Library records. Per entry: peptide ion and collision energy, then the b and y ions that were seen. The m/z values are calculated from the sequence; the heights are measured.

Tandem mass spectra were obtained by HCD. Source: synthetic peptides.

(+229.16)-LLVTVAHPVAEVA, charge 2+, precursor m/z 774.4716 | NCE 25
343.2543, 200 = b1 | 397.2138, 600 = y8^2 | 456.3383, 100 = b2 | 482.3131, 1400 = b7^2
497.2718, 100 = y10^2 | 530.8395, 300 = b8^2 | 555.4067, 300 = b3 | 580.3737, 3401 = b9^2
585.3243, 2099 = y6 | 615.8922, 2800 = b10^2 | 656.4544, 200 = b4 | 680.4135, 8300 = b11^2
722.3832, 200 = y7 | 729.9477, 9999 = b12^2 | 755.5228, 400 = b5 | 793.4203, 200 = y8
826.5599, 1400 = b6 | 963.6189, 1999 = b7 | 993.5364, 100 = y10 | 1092.6047, 100 = y11
1205.6888, 100 = y12

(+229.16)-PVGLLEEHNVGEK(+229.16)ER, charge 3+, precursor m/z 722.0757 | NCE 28
175.1190, 9101 = y1 | 304.1616, 700 = y2 | 331.2133, 2099 = y3^2 | 424.2454, 1000 = y5^2
426.2914, 3200 = b2 | 473.7796, 900 = y6^2 | 483.3128, 3100 = b3 | 530.8011, 2099 = y7^2
552.8162, 4199 = b8^2 | 596.3969, 6000 = b4 | 599.3305, 7402 = y8^2 | 609.8376, 6401 = b9^2
659.3718, 1800 = b10^2 | 661.4194, 1100 = y3 | 663.8518, 3601 = y9^2 | 709.4810, 3701 = b5
728.3731, 1899 = y10^2 | 784.9152, 1700 = y11^2 | 790.4620, 1200 = y4 | 838.5236, 6298 = b6
841.4572, 1700 = y12^2 | 847.4835, 5497 = y5 | 869.9679, 4399 = y13^2 | 919.5021, 1700 = y14^2
931.0328, 900 = b13^2 | 946.5519, 3899 = y6 | 967.5662, 9999 = b7 | 995.5541, 6298 = b14^2
1060.5948, 5600 = y7 | 1104.6251, 1400 = b8 | 1197.6538, 2900 = y8 | 1218.6680, 900 = b9
1326.6963, 1600 = y9 | 1455.7389, 1999 = y10 | 1503.8004, 900 = b12 | 1568.8230, 1000 = y11

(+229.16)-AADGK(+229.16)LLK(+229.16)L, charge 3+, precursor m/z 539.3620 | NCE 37
301.2073, 1200 = b1 | 372.2444, 900 = b2 | 451.2790, 600 = b5^2 | 487.2714, 7099 = b3
489.3598, 1000 = y2 | 507.8210, 700 = b6^2 | 536.8965, 300 = y5^2 | 544.2928, 200 = b4
564.3631, 800 = b7^2 | 565.4073, 9999 = y6^2 | 602.4438, 700 = y3 | 622.9208, 1100 = y7^2
658.4393, 1500 = y8^2 | 715.5280, 400 = y4

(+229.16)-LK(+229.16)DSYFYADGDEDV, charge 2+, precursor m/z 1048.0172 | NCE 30
118.0863, 200 = y1 | 233.1132, 300 = y2 | 343.2543, 400 = b1 | 649.2311, 400 = y6
688.3867, 4199 = b7^2 | 700.5121, 300 = b2 | 720.2682, 400 = y7 | 723.9053, 3200 = b8^2
781.4188, 9999 = b9^2 | 809.9295, 1100 = b10^2 | 815.5391, 2099 = b3 | 867.4430, 6401 = b11^2
883.3316, 300 = y8 | 902.5712, 500 = b4 | 931.9643, 2600 = b12^2 | 989.4777, 6098 = b13^2
1065.6345, 900 = b5 | 1212.7029, 1300 = b6 | 1375.7662, 1100 = b7 | 1446.8033, 800 = b8

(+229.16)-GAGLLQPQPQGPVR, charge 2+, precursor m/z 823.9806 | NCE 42
175.1190, 3501 = y1 | 287.1917, 2800 = b1 | 358.2288, 2700 = b2 | 371.2401, 800 = y3
415.2502, 6699 = b3 | 428.2616, 1600 = y4 | 528.3343, 9999 = b4 | 556.3202, 200 = y5
641.4184, 5497 = b5 | 653.3729, 2800 = y6 | 769.4769, 5200 = b6 | 781.4315, 400 = y7
866.5297, 200 = b7 | 878.4843, 3999 = y8 | 994.5883, 500 = b8 | 1006.5428, 800 = y9
1119.6270, 800 = y10 | 1232.7109, 300 = y11 | 1289.7324, 400 = y12 | 1360.7695, 200 = y13

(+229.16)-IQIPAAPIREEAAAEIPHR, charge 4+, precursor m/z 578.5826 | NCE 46
156.5926, 100 = y2^2 | 175.1190, 5200 = y1 | 205.1190, 1000 = y3^2 | 312.1779, 1400 = y2
343.2543, 4599 = b1 | 409.2306, 6801 = y3 | 432.7379, 100 = y8^2 | 471.3128, 9999 = b2
522.3147, 1700 = y4 | 584.3969, 3899 = b3 | 595.3846, 200 = b9^2 | 639.8311, 100 = y11^2
651.3573, 800 = y5 | 659.9059, 100 = b10^2 | 681.4497, 200 = b4 | 696.3731, 500 = y12^2
722.3944, 700 = y6 | 724.4271, 1200 = b11^2 | 744.8995, 600 = y13^2 | 752.4868, 800 = b5
759.9457, 1000 = b12^2 | 780.4181, 300 = y14^2 | 793.4315, 400 = y7 | 795.4643, 900 = b13^2
815.9366, 400 = y15^2 | 823.5239, 900 = b6 | 830.9828, 300 = b14^2 | 864.4686, 1200 = y8
895.5042, 200 = b15^2 | 993.5112, 200 = y9 | 1122.5538, 200 = y10

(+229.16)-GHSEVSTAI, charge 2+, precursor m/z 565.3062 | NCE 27
132.1019, 652 = y1 | 203.1390, 2827 = y2 | 304.1867, 1305 = y3 | 320.6662, 3261 = b4^2
370.2004, 9999 = b5^2 | 391.2187, 1087 = y4 | 413.7165, 5654 = b6^2 | 424.2506, 652 = b2
464.2403, 5869 = b7^2 | 499.7589, 7607 = b8^2 | 640.3252, 2610 = b4 | 739.3936, 5219 = b5
826.4257, 2610 = b6 | 927.4733, 1305 = b7 | 998.5104, 870 = b8

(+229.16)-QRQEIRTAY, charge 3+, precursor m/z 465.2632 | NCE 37
182.0812, 9999 = y1 | 253.1183, 1904 = y2 | 257.6686, 4760 = b2^2 | 321.6979, 1428 = b3^2
358.2288, 4284 = b1 | 386.2192, 8095 = b4^2 | 442.7612, 3808 = b5^2 | 510.2671, 3808 = y4
514.3299, 2856 = b2 | 518.7803, 476 = y8^2 | 571.3356, 952 = b7^2 | 623.3511, 6191 = y5
752.3937, 2856 = y6 | 771.4311, 476 = b4 | 880.4523, 1904 = y7

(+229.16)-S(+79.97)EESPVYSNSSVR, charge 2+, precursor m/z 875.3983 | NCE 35
175.1190, 9999 = y1 | 274.1874, 1300 = y2 | 361.2194, 1400 = y3 | 397.1686, 4699 = b1
448.2514, 1899 = y4 | 504.7591, 400 = y9^2 | 526.2112, 1000 = b2 | 562.2944, 1300 = y5
649.3264, 3100 = y6 | 655.2538, 2700 = b3 | 742.2858, 1200 = b4 | 812.3897, 4399 = y7
911.4581, 1000 = y8 | 938.4070, 2500 = b6 | 1008.5109, 9198 = y9 | 1095.5430, 6498 = y10
1101.4703, 600 = b7 | 1224.5854, 2900 = y11 | 1353.6281, 2800 = y12 | 1575.6777, 200 = b12

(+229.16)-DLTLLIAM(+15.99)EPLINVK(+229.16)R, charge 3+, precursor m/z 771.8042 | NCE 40
175.1190, 1600 = y1 | 316.2263, 200 = y3^2 | 345.1971, 3401 = b1 | 373.2477, 200 = y4^2
429.7898, 300 = y5^2 | 458.2812, 1700 = b2 | 486.3318, 100 = y6^2 | 532.3768, 300 = y2
534.8582, 6298 = y7^2 | 559.3289, 4499 = b3 | 599.3795, 800 = y8^2 | 631.4453, 300 = y3
672.4130, 8700 = b4 | 708.4157, 200 = y10^2 | 745.4882, 1100 = y4 | 785.4970, 9999 = b5
858.5723, 900 = y5 | 898.5811, 3000 = b6 | 969.6182, 1899 = b7 | 971.6563, 700 = y6
1068.7091, 5200 = y7 | 1197.7517, 1300 = y8 | 1245.6962, 200 = b9 | 1415.8242, 100 = y10

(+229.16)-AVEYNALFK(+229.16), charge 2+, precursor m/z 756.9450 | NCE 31
301.2073, 9301 = b1 | 376.2757, 9999 = y1 | 400.2757, 5097 = b2 | 523.3442, 8900 = y2
529.3184, 7900 = b3 | 636.4282, 4299 = y3 | 692.3817, 5898 = b4 | 707.4653, 4399 = y4
806.4246, 4699 = b5 | 821.5082, 5297 = y5 | 877.4617, 6298 = b6 | 984.5716, 7201 = y6
990.5458, 7597 = b7 | 1113.6141, 5497 = y7 | 1137.6141, 4299 = b8 | 1212.6826, 6801 = y8

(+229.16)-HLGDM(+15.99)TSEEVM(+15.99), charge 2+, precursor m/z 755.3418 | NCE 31
166.0532, 6699 = y1 | 265.1216, 4499 = y2 | 367.2291, 1300 = b1 | 400.2021, 500 = b5^2
450.7260, 1500 = b6^2 | 480.3132, 900 = b2 | 494.2420, 1300 = b7^2 | 558.7633, 3701 = b8^2
623.2846, 9999 = b9^2 | 652.3616, 1200 = b4 | 672.8188, 1400 = b10^2 | 799.3970, 1000 = b5
900.4446, 700 = b6 | 987.4767, 700 = b7 | 1116.5193, 800 = b8 | 1245.5619, 2199 = b9
1344.6302, 800 = b10